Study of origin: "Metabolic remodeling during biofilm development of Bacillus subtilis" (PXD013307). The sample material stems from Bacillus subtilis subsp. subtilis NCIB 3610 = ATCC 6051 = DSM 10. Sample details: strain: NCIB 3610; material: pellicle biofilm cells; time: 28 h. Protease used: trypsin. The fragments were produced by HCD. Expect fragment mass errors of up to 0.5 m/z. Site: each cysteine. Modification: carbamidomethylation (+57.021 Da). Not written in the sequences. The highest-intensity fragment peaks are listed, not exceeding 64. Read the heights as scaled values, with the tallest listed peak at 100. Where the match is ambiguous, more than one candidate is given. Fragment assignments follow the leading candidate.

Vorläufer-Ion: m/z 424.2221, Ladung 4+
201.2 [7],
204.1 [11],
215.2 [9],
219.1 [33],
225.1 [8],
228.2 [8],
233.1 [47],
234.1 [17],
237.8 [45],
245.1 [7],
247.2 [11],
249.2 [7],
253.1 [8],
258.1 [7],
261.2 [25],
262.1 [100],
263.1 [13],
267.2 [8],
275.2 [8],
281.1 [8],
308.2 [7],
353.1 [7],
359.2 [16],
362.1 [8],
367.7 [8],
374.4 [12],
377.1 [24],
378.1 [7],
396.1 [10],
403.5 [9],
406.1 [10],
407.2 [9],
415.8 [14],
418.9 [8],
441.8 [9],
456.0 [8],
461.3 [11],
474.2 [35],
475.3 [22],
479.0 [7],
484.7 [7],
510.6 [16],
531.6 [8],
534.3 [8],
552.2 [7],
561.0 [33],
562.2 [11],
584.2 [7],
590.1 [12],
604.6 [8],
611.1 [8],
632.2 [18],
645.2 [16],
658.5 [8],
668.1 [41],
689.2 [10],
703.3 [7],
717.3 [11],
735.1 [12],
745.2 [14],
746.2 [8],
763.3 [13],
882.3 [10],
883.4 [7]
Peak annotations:
233.1,a2
237.8,y4++
245.1,y2-NH3
261.2,b2
262.1,y2
281.1,y5++
374.4,y10+++
377.1,y3
378.1,y3 isotope
441.8,y8++
474.2,y4
510.6,y9++
531.6,b9++
561.0,y5 or y10++
632.2,y6
668.1,y12++
717.3,y13++ or b13++
745.2,y7
746.2,y7 isotope
882.3,y8
883.4,y8 isotope
Candidate sequences:
* LFVDVTHHLASPDSR: 99%
Modifications: none | Chemical formula: C75H116N22O23 | Monoisotopic mass: 1692.8584 Da | Explained intensity: 52% | Bonds covered: 11 of 14 | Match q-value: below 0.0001 | Protein match: Rifampicin phosphotransferase (rph, O34309) | Protein's organism: Bacillus subtilis | Stretches of unproven order: L1-F2, D4-V5, S14-R15